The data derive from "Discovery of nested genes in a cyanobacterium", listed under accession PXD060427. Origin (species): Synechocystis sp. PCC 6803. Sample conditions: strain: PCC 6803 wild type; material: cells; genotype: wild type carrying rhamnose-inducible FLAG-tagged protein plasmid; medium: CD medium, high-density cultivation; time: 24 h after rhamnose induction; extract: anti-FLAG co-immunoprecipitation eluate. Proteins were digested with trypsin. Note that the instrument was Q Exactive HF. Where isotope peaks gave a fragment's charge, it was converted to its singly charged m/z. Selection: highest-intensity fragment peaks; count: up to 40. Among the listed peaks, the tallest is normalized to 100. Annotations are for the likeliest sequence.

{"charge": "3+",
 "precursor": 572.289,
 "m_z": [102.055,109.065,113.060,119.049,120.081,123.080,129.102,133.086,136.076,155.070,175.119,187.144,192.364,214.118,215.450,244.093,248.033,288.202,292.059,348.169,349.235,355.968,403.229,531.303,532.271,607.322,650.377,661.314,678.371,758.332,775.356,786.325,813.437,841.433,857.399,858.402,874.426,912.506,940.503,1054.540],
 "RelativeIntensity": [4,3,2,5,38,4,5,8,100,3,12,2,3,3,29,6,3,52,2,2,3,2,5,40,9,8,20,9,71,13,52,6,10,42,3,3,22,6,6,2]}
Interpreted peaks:
y1: 175.119
y2: 288.202
y3: 403.229
y4: 532.271
y5: 661.314
y6: 775.356
y7: 874.426
b4: 531.303
b5: 678.371
b6: 841.433
b7: 940.503
b8: 1054.540
y6-NH3: 758.332
y7-NH3: 857.399
a5: 650.377
a6: 813.437
a7: 912.506
internal VN: 214.118
internal NE: 244.093
Imm-E: 102.055
Imm-F: 120.081
Imm-Y: 136.076
y7-NH3 iso1: 858.402
Peptide call: RFLNFYVNEEDIR 99%
Modified residues: none | Chemical formula: C78H115N21O23 | Explained intensity: 85% | Bonds covered: 9 of 12 | From protein: Putative sulfur carrier protein slr0821 (slr0821, P74060) | Location: 73-85 | Protein's organism: Synechocystis sp.